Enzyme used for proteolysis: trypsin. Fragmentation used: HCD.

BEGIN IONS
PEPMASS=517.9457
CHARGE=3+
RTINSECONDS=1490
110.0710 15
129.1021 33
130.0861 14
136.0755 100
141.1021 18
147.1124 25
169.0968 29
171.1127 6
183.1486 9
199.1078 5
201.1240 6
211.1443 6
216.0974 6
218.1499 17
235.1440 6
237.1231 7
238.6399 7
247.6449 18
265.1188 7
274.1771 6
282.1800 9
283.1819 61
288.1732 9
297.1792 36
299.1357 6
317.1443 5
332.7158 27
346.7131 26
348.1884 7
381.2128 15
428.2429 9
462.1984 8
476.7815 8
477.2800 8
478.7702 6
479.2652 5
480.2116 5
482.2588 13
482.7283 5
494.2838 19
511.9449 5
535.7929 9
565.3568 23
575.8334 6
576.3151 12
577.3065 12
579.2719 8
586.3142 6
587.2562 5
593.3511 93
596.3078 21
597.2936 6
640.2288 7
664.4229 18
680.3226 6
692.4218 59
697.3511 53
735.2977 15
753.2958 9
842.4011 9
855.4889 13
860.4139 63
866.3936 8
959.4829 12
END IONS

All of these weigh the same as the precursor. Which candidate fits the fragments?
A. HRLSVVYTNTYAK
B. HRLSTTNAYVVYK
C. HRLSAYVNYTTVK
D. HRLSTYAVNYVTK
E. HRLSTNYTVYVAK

(A)
The b and y ions that match come to 19 for A, 3 for B, 3 for C, 3 for D and 4 for E.

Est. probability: 0.99
Explained peaks: 110.07 -> immonium H, 129.10 -> y1-H2O, 130.09 -> y1-NH3, 136.08 -> immonium Y, 147.11 -> y1, 201.12 -> y2-NH3, 216.10 -> int TN, 218.15 -> y2, 237.12 -> int YT-CO, 238.64 -> b4-H2O++, 247.64 -> b4++, 265.12 -> int YT, 288.17 -> b5-H2O++, 297.18 -> b5++, 299.14 -> int TNT-H2O, 317.14 -> int TNT, 346.71 -> b6++, 381.21 -> y3, 428.24 -> b7++, 478.77 -> b8++, 480.21 -> int YTNT, 482.26 -> y4, 494.28 -> b4, 511.94 -> parent-H2O+++, 535.79 -> b9++, 565.36 -> a5, 577.31 -> b10-H2O++, 579.27 -> y5-NH3, 586.31 -> b10++, 593.35 -> b5, 596.31 -> y5, 664.42 -> a6, 680.32 -> y6-NH3, 692.42 -> b6, 697.35 -> y6, 842.40 -> y7-H2O, 855.49 -> b7, 860.41 -> y7, 959.48 -> y8